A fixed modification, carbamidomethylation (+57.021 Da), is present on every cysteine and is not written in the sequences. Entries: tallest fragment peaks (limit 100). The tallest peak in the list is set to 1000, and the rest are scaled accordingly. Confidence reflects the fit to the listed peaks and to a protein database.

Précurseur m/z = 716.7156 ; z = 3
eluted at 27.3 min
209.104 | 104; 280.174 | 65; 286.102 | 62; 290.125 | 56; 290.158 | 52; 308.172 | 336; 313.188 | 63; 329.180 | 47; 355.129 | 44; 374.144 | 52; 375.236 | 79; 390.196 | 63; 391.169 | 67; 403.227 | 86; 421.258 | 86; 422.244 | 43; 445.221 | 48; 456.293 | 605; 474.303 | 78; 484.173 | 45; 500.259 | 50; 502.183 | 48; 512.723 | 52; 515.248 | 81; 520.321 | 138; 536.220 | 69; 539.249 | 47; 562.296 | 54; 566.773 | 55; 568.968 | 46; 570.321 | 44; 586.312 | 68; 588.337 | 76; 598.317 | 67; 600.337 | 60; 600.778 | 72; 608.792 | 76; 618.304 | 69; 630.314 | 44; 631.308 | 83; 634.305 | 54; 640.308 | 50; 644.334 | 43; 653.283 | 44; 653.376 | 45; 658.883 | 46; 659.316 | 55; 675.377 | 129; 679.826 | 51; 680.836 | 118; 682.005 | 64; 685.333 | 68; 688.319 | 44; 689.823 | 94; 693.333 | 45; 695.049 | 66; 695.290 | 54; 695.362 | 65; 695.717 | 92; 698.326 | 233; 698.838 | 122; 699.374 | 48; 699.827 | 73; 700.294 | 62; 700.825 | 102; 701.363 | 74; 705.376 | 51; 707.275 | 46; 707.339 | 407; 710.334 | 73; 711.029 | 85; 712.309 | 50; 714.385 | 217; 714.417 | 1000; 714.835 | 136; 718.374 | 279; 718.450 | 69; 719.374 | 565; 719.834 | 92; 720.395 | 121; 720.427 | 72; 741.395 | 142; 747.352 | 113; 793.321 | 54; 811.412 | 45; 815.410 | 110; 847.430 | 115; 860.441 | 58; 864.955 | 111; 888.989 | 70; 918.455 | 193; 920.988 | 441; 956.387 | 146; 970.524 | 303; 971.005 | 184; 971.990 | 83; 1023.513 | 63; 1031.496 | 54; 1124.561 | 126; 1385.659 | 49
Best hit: AHVIVM[Oxidation]GATNRPNSIDPALR, high
PTMs: oxidation on M6; Explained intensity: 21%; Bond coverage: 6 of 19; Measured neutral mass: 2147.125 Da; Stretches of unproven order: A1-H2, G7-D16, P17-R20
Fragment matches: 209.104: b2, 280.174: a3, 290.158: b3-H2O, 308.172: b3, 421.258: b4, 456.293: y4, 520.321: b5, 741.395: y14++, 888.989: y17-CH4SO++, 920.988: y17++, 970.524: y18++

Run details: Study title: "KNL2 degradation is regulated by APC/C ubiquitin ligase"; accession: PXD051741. organism=Arabidopsis thaliana. Proteolysis: trypsin. MS instrument: maXis.